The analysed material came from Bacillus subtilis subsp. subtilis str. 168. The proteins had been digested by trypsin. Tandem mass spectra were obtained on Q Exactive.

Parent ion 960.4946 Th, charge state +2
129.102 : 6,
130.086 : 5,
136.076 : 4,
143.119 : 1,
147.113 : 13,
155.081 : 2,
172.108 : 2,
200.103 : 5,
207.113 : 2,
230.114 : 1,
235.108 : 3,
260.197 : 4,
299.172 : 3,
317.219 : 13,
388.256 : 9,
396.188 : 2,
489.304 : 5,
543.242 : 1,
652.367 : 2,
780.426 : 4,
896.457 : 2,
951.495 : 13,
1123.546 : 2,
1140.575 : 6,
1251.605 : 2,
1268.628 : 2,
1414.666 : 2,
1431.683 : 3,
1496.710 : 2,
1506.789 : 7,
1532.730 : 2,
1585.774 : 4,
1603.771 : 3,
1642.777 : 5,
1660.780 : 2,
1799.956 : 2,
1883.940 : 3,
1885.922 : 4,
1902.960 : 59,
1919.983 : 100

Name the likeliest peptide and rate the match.
QAVDEVLRNDQYTAGIK [high]

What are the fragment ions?
129.102 = y1-H2O, 130.086 = y1-NH3, 136.076 = immonium Y, 147.113 = y1, 172.108 = a2, 200.103 = b2, 230.114 = int TAG, 260.197 = y2, 299.172 = b3, 317.219 = y3, 388.256 = y4, 396.188 = b4-H2O, 489.304 = y5, 543.242 = b5, 652.367 = y6, 780.426 = y7, 896.457 = y16^2, 951.495 = precursor-H2O^2, 1123.546 = b10-NH3, 1140.575 = b10, 1251.605 = b11-NH3, 1268.628 = b11, 1414.666 = b12-NH3, 1431.683 = b12, 1506.789 = y13, 1532.730 = b13, 1585.774 = b14-H2O, 1603.771 = b14, 1642.777 = b15-H2O, 1660.780 = b15, 1919.983 = precursor

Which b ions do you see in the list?
b2, b3, b5, b10, b11, b12, b13, b14 and b15.

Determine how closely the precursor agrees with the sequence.
Theory gives m/z 960.4947; the error is then -0.1 ppm.

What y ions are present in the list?
y1, y2, y3, y4, y5, y6, y7, y13 and y16.

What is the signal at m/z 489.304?
m/z 489.304 represents y5, namely the last 5 residues (TAGIK), charge 1+.